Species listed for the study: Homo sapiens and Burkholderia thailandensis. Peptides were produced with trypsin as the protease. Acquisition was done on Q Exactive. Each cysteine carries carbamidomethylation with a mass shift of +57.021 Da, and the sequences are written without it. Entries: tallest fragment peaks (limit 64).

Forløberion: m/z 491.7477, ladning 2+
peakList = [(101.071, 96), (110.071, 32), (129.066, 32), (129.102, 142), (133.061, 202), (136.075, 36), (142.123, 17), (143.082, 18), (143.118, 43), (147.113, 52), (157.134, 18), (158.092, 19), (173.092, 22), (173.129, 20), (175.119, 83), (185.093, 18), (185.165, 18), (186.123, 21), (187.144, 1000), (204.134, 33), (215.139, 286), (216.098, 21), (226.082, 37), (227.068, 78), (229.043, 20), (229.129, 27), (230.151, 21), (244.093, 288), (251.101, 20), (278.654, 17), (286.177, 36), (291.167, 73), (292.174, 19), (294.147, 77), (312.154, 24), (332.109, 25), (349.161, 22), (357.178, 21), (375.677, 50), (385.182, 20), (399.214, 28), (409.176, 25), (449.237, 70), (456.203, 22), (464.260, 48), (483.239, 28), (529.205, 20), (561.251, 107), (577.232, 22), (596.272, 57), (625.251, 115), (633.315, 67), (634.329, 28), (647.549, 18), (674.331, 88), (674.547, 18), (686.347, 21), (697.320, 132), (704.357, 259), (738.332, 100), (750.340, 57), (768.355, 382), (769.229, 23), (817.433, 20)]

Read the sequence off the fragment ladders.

Converting the precursor at m/z 491.7477 (2+) to neutral mass gives 981.481 Da.

y-ion series, C-terminus onward, starting at 19.018 (water plus a proton):
y1 147.113: +128.095 = K
y2 204.134: +57.021 = G
y3 291.167: +87.033 = S
y5 449.237: +158.070 = maybe A + S, or G + T; order not shown
y6 596.272: +147.035 = M(+15.99)
y7 697.320: +101.048 = T
y8 768.355: +71.035 = A
Last y ion to MH+: 214.13 = maybe L/I + T; order not shown

b series, read from the N-terminus, beginning at a proton (1.007):
b2 215.139: +214.132 = maybe L/I + T; order not shown
b3 286.177: +71.038 = A

Reading, N- to C-terminus: (214.132 Da)ATM(+15.99)(158.070 Da)SGK (unresolved stretches are given as masses).

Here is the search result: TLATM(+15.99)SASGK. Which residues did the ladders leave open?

214.132 = TL (calculated 214.132)
158.070 = SA (calculated 158.069)
Whole peptide: calculated 981.480 Da, measured 981.481.

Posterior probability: 0.99
Peak labels: {"y1-H2O": 129.102, "y1": 147.113, "int. AT": 173.092, "y2-H2O": 186.123, "a2": 187.144, "y2": 204.134, "b2": 215.139, "int. ASG": 216.098, "b3": 286.177, "y3": 291.167, "y7^2": 349.161, "y8-H2O^2": 375.677, "y5": 449.237, "precursor-NH3^2": 483.239, "y6": 596.272, "y7": 697.320, "y8-CH4SO": 704.357, "y8-H2O": 750.340, "y8": 768.355}